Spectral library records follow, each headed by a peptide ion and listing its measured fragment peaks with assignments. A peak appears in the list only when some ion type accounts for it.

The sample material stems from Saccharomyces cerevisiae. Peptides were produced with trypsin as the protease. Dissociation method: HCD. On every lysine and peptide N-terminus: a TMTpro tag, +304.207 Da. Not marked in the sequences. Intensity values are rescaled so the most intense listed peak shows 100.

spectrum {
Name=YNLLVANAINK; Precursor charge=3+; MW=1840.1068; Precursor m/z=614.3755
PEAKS
'158.09','3' (internal-AN-CO)
'186.09','11' (internal-AN)
'257.12','9' (internal-ANA)
'285.15','4' (internal-VAN)
'299.17','3' (internal-NAI)
'305.21','11' (intact tag)
'356.19','3' (internal-VANA)
'451.32','25' (y1)
'468.28','6' (b1)
'548.34','7' (y2-NH3)
'565.36','69' (y2)
'582.32','36' (b2)
'667.41','10' (a3)
'678.45','28' (y3)
'695.40','100' (b3)
'749.48','6' (y4)
'780.49','5' (a4)
'808.49','84' (b4)
'863.53','5' (y5)
'907.55','23' (b5)
'934.56','5' (y6)
'978.59','8' (b6)
'1163.67','4' (b8)
}
Posterior probability: 0.99